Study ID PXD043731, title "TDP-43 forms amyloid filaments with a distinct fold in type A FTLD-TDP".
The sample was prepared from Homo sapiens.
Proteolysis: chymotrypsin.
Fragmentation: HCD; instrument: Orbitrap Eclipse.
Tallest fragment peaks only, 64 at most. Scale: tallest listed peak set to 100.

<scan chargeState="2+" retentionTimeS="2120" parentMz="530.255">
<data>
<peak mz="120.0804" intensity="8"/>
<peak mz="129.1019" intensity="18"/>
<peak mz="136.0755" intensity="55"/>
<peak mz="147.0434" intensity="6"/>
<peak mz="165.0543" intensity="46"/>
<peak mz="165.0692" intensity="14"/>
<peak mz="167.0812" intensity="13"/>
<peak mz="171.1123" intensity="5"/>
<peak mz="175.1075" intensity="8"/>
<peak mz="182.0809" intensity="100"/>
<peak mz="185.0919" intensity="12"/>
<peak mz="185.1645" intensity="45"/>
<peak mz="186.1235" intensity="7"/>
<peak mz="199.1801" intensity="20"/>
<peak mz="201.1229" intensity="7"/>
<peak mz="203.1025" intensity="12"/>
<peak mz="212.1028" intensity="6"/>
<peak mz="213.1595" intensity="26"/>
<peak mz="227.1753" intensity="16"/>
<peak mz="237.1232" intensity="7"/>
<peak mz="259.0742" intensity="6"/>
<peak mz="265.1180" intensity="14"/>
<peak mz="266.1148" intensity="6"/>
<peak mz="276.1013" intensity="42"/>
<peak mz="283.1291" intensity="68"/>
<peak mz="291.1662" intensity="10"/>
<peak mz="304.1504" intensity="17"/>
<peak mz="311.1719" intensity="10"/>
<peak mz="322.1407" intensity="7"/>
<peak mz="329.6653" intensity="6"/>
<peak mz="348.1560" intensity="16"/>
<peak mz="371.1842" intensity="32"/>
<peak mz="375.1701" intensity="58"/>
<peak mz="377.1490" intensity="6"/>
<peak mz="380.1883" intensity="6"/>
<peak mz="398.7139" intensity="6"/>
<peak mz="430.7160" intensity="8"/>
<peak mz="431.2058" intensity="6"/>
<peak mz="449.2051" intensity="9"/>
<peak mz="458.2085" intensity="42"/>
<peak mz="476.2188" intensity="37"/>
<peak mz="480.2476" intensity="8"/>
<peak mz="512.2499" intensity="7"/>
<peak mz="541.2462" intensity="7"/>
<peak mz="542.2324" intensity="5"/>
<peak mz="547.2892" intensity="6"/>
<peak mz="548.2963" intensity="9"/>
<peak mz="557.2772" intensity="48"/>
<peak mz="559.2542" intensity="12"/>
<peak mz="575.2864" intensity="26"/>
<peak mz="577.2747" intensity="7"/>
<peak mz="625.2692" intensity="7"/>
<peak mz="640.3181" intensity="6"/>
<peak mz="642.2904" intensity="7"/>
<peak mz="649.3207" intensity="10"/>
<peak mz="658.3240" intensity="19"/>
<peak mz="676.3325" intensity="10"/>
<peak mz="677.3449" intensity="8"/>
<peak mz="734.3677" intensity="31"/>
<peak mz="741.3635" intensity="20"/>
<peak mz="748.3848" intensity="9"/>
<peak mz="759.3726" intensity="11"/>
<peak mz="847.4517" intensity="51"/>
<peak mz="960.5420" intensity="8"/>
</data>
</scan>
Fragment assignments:
| m/z | ion |
|---|---|
| 182.0809 | y1 |
| 283.1291 | y2 |
| 276.1013 | b2 |
| 375.1701 | b3 |
| 476.2188 | b4 |
| 575.2864 | b5 |
| 676.3325 | b6 |
| 265.1180 | y2-H2O |
| 212.1028 | b2-CH4SO |
| 259.0742 | b2-NH3 |
| 311.1719 | b3-CH4SO |
| 458.2085 | b4-H2O |
| 557.2772 | b5-H2O |
| 658.3240 | b6-H2O |
| 759.3726 | b7-H2O |
| 547.2892 | a5 |
| 175.1075 | int(TT-CO) |
| 185.0919 | int(TT-H2O) |
| 201.1229 | int(VT) |
| 203.1025 | int(TT) |
| 304.1504 | int(TTT) |
| 136.0755 | imm(Y) |
Match: M[Oxidation]QVTVTTTY 0.99
Modified residues: oxidation on M1; Calculated mass: 1058.4954 Da; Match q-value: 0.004; From protein: Transmembrane protein 106B (TMEM106B, Q9NUM4); Protein positions: 228-236; Species: Homo sapiens; Neutral mass: 1058.495 Da